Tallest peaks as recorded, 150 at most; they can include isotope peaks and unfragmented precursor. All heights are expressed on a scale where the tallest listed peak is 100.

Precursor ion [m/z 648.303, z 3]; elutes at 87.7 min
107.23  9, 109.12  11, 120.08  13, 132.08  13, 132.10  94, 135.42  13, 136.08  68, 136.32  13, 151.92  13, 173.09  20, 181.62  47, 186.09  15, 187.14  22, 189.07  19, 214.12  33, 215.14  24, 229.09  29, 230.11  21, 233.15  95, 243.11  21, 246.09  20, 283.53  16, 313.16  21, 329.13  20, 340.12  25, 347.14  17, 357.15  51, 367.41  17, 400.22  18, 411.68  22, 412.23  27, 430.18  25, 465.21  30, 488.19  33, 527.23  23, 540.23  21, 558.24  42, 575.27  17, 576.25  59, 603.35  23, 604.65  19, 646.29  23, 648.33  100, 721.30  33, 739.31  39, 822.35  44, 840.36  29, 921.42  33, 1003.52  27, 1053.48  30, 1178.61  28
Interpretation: MGGTTQYTVNNQMVNATL
Est. probability: 99%
Competing matches: none found
Molecular formula: C80H131N23O29S2; Calculated monoisotopic mass: 1941.8924 Da; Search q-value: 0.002; Order not fixed by the main ion series: M1-G2, T5-Q6, V9-N10, N11-A16
Fragment ions: 132.10 y_1 | 136.08 Y immonium | 173.09 int. AT | 186.09 int. NA | 189.07 b_2 | 214.12 int. VN | 215.14 y_2-H2O | 229.09 int. NN | 230.11 int. TQ | 233.15 y_2 | 243.11 int. NQ | 246.09 b_3 | 329.13 b_4-H2O | 347.14 b_4 | 357.15 int. NNQ | 400.22 y_4-H2O | 430.18 b_5-H2O | 488.19 int. NNQM | 558.24 b_6-H2O | 576.25 b_6 | 721.30 b_7-H2O | 739.31 b_7 | 822.35 b_8-H2O | 840.36 b_8 | 921.42 b_9-H2O | 1053.48 b_10

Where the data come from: Organism: Arabidopsis thaliana. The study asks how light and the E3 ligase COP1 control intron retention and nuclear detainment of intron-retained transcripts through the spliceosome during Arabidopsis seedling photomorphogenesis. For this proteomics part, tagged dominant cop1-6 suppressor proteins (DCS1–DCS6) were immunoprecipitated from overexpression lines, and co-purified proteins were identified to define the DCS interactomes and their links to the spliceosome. Protein digestion was performed with trypsin. How were the spectra acquired? On Orbitrap Fusion, using HCD.